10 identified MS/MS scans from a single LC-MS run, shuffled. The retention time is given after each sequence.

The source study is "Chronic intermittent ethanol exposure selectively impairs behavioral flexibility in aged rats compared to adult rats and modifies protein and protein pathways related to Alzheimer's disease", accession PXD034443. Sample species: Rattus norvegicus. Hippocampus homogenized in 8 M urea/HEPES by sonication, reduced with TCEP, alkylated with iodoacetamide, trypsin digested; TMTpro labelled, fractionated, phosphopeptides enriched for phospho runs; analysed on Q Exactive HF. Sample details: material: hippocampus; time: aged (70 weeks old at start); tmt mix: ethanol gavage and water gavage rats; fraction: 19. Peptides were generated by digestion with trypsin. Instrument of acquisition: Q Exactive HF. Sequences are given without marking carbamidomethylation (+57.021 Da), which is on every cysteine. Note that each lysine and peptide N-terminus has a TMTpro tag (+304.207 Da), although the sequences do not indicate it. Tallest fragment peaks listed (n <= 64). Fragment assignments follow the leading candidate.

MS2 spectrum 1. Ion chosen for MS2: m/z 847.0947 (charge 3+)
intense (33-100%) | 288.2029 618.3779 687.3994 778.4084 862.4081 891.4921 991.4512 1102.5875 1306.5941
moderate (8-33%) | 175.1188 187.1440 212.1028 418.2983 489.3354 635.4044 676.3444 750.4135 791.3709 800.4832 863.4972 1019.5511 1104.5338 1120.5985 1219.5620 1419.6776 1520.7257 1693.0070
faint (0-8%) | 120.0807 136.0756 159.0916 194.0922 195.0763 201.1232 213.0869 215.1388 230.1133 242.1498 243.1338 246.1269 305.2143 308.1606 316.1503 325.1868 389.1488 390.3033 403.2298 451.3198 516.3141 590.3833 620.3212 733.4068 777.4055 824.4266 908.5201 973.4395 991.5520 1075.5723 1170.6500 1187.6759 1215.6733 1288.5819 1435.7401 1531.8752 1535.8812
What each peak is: 175.12 = y1, 288.20 = y2, 403.23 = y3, 516.31 = y4, 676.34 = y5, 791.37 = y6, 862.41 = y7, 991.45 = y8, 1104.53 = y9, 1219.56 = y10, 1306.59 = y11, 1419.68 = y12, 1520.73 = y13, 418.30 = b1, 489.34 = b2, 618.38 = b3, 778.41 = b4, 891.49 = b5, 1019.55 = b6, 1120.60 = b7, 1435.74 = b10, 973.44 = y8-H2O, 1288.58 = y11-H2O, 1102.59 = b7-H2O, 1215.67 = b8-H2O, 390.30 = a1, 590.38 = a3, 750.41 = a4, 863.50 = a5, 991.55 = a6, 187.14 = int TI-CO, 201.12 = int IS, 212.10 = int QT-H2O, 215.14 = int TI, 230.11 = int QT, 242.15 = int LQ, 243.13 = int LE, 316.15 = int ISD, 389.15 = int DCL, 305.21 = cleaved tag
Likeliest peptide: IAECLQTISDLEADCLDLR [99%]
RT: 98.1 min

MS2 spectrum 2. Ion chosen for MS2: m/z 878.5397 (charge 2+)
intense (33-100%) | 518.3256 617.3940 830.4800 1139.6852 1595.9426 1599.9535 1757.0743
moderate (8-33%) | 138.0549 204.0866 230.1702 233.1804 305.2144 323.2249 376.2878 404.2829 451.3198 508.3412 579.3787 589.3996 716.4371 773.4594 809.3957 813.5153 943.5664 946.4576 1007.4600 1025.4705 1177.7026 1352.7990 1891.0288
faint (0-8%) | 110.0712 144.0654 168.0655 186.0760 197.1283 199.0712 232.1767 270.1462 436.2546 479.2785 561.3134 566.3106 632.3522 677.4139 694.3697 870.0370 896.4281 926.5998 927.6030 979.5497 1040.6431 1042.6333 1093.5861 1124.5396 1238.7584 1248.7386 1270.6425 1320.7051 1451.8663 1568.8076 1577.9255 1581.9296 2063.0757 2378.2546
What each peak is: 451.32 = y1, 508.34 = y2, 579.38 = y3, 716.44 = y4, 773.46 = y5, 830.48 = y6, 943.57 = y7, 1042.63 = y8, 1139.69 = y9, 1238.76 = y10, 1352.80 = y11, 404.28 = b1, 518.33 = b2, 617.39 = b3, 813.52 = b5, 926.60 = b6, 1040.64 = b8, 1177.70 = b9, 1248.74 = b10, 376.29 = a1, 589.40 = a3, 197.13 = int VP, 561.31 = int PVIGGH, 110.07 = imm H, 305.21 = cleaved tag, 927.60 = b6 isotope
Likeliest peptide: VNVPVIGGHAGK [99%]
RT: 52.5 min

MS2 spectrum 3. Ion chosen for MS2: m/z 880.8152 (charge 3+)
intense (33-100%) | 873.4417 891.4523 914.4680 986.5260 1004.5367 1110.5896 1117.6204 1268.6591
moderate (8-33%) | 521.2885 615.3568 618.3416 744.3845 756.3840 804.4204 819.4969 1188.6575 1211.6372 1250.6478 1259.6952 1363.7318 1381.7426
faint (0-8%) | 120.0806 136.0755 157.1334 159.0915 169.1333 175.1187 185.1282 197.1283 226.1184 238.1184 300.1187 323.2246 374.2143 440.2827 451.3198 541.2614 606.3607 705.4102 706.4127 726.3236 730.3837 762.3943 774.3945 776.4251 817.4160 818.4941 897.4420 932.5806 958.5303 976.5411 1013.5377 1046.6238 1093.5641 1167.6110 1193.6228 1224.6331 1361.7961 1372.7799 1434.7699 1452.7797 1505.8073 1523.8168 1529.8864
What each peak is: 175.12 = y1, 374.21 = y3, 615.36 = y5, 730.38 = y6, 817.42 = y7, 914.47 = y8, 1013.54 = y9, 1110.59 = y10, 1211.64 = y11, 1268.66 = y12, 1381.74 = y13, 1452.78 = y14, 1523.82 = y15, 521.29 = b2, 618.34 = b3, 804.42 = b4, 891.45 = b5, 1004.54 = b6, 1117.62 = b7, 1188.66 = b8, 1259.70 = b9, 1372.78 = b10, 897.44 = y8-NH3, 1093.56 = y10-NH3, 1193.62 = y11-H2O, 1250.65 = y12-H2O, 1363.73 = y13-H2O, 1434.77 = y14-H2O, 1505.81 = y15-H2O, 873.44 = b5-H2O, 986.53 = b6-H2O, 776.43 = a4, 976.54 = a6, 157.13 = int LA-CO, 169.13 = int PV-CO, 185.13 = int LA, 197.13 = int PV, 300.12 = int PSD, 541.26 = int PSDLQ, 159.09 = imm W
Likeliest peptide: TDPWSLLAALGTPVPSDLQAQR [99%]
RT: 104.7 min

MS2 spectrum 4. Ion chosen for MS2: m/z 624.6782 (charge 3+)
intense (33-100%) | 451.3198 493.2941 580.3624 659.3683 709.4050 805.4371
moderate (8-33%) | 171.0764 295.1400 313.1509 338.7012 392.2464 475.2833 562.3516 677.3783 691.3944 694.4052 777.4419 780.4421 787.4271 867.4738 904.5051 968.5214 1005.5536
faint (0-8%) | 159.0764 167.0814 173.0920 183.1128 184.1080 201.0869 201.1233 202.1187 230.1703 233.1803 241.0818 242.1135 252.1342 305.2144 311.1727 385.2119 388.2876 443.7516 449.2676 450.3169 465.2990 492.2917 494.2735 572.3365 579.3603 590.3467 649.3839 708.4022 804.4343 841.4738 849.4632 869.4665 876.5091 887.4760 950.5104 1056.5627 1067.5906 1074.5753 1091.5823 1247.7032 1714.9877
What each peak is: 451.32 = y1, 580.36 = y2, 709.41 = y3, 780.44 = y4, 867.47 = y5, 968.52 = y6, 1067.59 = y7, 392.25 = b1, 493.29 = b2, 590.35 = b3, 677.38 = b4, 805.44 = b5, 904.51 = b6, 1005.55 = b7, 691.39 = y3-H2O, 849.46 = y5-H2O, 950.51 = y6-H2O, 475.28 = b2-H2O, 572.34 = b3-H2O, 659.37 = b4-H2O, 787.43 = b5-H2O, 887.48 = b6-NH3, 1074.58 = b8-H2O, 465.30 = a2, 562.35 = a3, 649.38 = a4, 777.44 = a5, 876.51 = a6, 159.08 = int SA, 173.09 = int AE-CO, 183.11 = int VT-H2O, 201.09 = int AE, 201.12 = int VT, 295.14 = int PSQ-H2O, 313.15 = int PSQ, 305.21 = cleaved tag
Likeliest peptide: STPSQVTSAEEK [99%]
RT: 36.9 min

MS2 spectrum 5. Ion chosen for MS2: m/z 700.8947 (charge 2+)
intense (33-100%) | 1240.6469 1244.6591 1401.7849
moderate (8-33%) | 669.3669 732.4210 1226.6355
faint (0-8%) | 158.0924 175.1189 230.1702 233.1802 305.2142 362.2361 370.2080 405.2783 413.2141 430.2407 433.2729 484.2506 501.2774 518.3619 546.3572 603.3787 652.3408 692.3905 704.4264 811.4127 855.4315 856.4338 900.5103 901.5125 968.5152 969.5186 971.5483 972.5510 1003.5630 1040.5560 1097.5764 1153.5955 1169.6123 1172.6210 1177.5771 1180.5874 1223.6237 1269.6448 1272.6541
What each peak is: 175.12 = y1, 430.24 = y4, 501.28 = y5, 669.37 = y7, 855.43 = y9, 968.52 = y10, 362.24 = b1, 433.27 = b2, 546.36 = b3, 603.38 = b4, 732.42 = b5, 900.51 = b7, 971.55 = b8, 158.09 = y1-NH3, 413.21 = y4-NH3, 484.25 = y5-NH3, 652.34 = y7-NH3, 405.28 = a2, 518.36 = a3, 704.43 = a5, 305.21 = cleaved tag
Likeliest peptide: GAIGEPAAPSAR [99%]
RT: 35.2 min

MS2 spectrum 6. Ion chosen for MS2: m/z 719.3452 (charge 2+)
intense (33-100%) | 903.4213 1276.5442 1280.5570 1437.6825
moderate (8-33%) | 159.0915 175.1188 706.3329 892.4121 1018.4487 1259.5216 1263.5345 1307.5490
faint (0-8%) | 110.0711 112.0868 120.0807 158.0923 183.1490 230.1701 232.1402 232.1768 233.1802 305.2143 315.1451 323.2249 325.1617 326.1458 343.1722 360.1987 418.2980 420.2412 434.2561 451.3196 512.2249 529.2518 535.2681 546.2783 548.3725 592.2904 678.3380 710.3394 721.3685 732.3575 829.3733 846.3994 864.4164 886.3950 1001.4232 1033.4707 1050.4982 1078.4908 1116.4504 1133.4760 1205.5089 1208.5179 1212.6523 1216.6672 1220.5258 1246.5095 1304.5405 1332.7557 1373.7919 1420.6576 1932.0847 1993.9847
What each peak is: 175.12 = y1, 232.14 = y2, 360.20 = y3, 546.28 = y4, 732.36 = y5, 846.40 = y6, 903.42 = y7, 1018.45 = y8, 420.24 = b1, 535.27 = b2, 592.29 = b3, 706.33 = b4, 892.41 = b5, 1078.49 = b6, 158.09 = y1-NH3, 343.17 = y3-NH3, 529.25 = y4-NH3, 829.37 = y6-NH3, 886.40 = y7-NH3, 1001.42 = y8-NH3, 678.34 = a4, 864.42 = a5, 1050.50 = a6, 710.34 = precursor-H2O++, 1437.68 = precursor, 112.09 = imm R-NH3, 159.09 = imm W, 305.21 = cleaved tag
Likeliest peptide: DDGNWWQGR [99%]
RT: 52.6 min

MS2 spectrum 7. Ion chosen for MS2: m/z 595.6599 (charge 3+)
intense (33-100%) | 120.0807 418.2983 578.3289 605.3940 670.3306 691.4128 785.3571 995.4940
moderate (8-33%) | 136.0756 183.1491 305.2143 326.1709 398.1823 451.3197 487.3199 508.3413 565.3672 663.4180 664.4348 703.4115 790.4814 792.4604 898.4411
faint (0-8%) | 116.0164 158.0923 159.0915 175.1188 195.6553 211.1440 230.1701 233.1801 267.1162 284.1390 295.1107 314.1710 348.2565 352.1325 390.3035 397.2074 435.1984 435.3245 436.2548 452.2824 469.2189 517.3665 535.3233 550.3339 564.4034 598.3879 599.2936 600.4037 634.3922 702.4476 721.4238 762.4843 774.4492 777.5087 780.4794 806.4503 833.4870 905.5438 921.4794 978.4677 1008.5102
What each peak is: 175.12 = y1, 599.29 = y4, 670.33 = y5, 785.36 = y6, 898.44 = y7, 995.49 = y8, 418.30 = b1, 578.33 = b2, 691.41 = b3, 790.48 = b4, 158.09 = y1-NH3, 435.20 = y3-NH3, 978.47 = y8-NH3, 390.30 = a1, 550.33 = a2, 663.42 = a3, 762.48 = a4, 183.15 = int PL-CO, 211.14 = int PL, 326.17 = int PLD, 397.21 = int PLDA, 120.08 = imm F, 136.08 = imm Y, 305.21 = cleaved tag
Likeliest peptide: ICLVPLDAFNYR [99%]
RT: 94.1 min

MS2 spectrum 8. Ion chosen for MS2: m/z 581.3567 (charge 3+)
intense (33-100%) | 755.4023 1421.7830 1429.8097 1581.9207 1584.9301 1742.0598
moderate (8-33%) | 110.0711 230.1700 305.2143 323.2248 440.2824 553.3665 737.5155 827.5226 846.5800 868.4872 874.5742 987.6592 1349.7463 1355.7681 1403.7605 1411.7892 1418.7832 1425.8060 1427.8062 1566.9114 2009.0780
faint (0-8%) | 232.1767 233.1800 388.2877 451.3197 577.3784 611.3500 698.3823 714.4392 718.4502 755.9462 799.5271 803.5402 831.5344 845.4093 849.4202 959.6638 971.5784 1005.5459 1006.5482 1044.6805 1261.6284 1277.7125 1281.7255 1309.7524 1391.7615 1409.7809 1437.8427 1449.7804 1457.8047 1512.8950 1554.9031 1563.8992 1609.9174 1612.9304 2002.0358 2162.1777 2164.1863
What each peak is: 451.32 = y1, 611.35 = y2, 698.38 = y3, 755.40 = y4, 868.49 = y5, 1005.55 = y6, 737.52 = b1, 874.57 = b2, 987.66 = b3, 1044.68 = b4, 846.58 = a2, 959.66 = a3, 1742.06 = precursor, 110.07 = imm H, 305.21 = cleaved tag
Likeliest peptide: KHIGSCK [99%]
RT: 26.3 min

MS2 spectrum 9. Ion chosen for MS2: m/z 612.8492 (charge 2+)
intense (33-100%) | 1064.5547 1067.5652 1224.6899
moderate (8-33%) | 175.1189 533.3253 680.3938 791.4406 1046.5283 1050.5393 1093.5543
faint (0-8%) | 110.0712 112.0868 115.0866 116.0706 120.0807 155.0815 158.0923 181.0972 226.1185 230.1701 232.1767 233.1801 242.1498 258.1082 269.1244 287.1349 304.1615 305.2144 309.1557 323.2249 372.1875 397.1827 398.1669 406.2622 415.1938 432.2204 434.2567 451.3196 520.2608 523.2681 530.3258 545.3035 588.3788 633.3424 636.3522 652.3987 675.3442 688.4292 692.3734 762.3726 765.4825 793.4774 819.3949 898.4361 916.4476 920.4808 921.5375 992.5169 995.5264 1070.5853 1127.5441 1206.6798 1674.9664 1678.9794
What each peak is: 175.12 = y1, 304.16 = y2, 432.22 = y3, 545.30 = y4, 692.37 = y5, 791.44 = y6, 434.26 = b1, 533.33 = b2, 680.39 = b3, 793.48 = b4, 921.54 = b5, 158.09 = y1-NH3, 287.13 = y2-NH3, 415.19 = y3-NH3, 675.34 = y5-NH3, 406.26 = a1, 652.40 = a3, 765.48 = a4, 1224.69 = precursor, 112.09 = imm R-NH3, 120.08 = imm F, 305.21 = cleaved tag
Likeliest peptide: EVFIQER [99%]
RT: 47.4 min

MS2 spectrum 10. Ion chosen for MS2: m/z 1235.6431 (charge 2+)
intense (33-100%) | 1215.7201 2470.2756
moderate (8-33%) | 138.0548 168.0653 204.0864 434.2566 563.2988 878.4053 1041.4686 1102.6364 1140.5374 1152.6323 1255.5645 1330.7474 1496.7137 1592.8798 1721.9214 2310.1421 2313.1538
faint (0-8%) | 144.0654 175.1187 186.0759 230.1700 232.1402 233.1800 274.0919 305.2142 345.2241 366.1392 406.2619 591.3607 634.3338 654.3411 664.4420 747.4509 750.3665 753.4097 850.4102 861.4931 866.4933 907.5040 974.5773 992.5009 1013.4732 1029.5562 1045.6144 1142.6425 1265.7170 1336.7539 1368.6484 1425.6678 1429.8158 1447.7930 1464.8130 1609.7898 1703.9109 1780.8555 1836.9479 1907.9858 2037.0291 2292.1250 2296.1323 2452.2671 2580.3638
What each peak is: 175.12 = y1, 232.14 = y2, 345.22 = y3, 591.36 = y5, 747.45 = y7, 861.49 = y8, 974.58 = y9, 1045.61 = y10, 1102.64 = y11, 1215.72 = y12, 1330.75 = y13, 1429.82 = y14, 1592.88 = y15, 1721.92 = y16, 1836.95 = y17, 1907.99 = y18, 2037.03 = y19, 434.26 = b1, 563.30 = b2, 634.33 = b3, 878.41 = b5, 1041.47 = b6, 1140.54 = b7, 1255.56 = b8, 1368.65 = b9, 1425.67 = b10, 1496.71 = b11, 1609.79 = b12, 1780.86 = b14, 1703.91 = y16-H2O, 406.26 = a1, 850.41 = a5, 1013.47 = a6, 2470.28 = precursor, 305.21 = cleaved tag
Likeliest peptide: EEADEYVDIGALNGVFVLGR [99%]
RT: 98.5 min